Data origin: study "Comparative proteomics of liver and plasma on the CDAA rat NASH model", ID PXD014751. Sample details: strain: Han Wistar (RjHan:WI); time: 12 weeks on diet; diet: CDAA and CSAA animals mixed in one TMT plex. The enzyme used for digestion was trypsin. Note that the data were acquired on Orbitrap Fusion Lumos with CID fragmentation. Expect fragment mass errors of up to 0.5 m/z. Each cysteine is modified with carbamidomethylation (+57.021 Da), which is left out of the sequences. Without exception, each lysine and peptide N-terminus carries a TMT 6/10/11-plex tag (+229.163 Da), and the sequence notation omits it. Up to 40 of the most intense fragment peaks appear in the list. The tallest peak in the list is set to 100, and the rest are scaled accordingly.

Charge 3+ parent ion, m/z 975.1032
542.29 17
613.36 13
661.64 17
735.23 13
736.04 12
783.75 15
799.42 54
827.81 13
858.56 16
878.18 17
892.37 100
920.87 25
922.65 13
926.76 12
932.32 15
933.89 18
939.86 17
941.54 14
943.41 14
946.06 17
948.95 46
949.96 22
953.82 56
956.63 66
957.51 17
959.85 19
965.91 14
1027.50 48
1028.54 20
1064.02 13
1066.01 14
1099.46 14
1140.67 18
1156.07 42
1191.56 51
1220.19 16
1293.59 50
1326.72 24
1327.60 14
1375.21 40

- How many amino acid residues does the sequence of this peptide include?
  Number of residues: 23.

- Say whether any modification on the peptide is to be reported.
  Yes - oxidation on M6.

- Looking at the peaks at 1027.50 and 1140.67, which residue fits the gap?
  That is a gap of 113.17, so it matches leucine or isoleucine (L/I) (residue mass 113.08).

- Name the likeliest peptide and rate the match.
    GHQYEM(+15.99)DSEFQGELADDLAGFYR | 99%

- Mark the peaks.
  542.29 y4
613.36 y5
799.42 b11²⁺
827.81 b12²⁺
892.37 b13²⁺
948.95 b14²⁺
956.63 y8
957.51 y8 13C
1027.50 y9
1028.54 y9 13C
1099.46 b17²⁺
1140.67 y10
1156.07 b18²⁺
1191.56 b19²⁺
1220.19 b20²⁺
1293.59 b21²⁺
1326.72 y12
1327.60 y12 13C
1375.21 b22²⁺

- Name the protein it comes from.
  Aminopeptidase N (Anpep, P15684), residues 173 to 195; the same sequence is also encoded elsewhere (other genes: 1).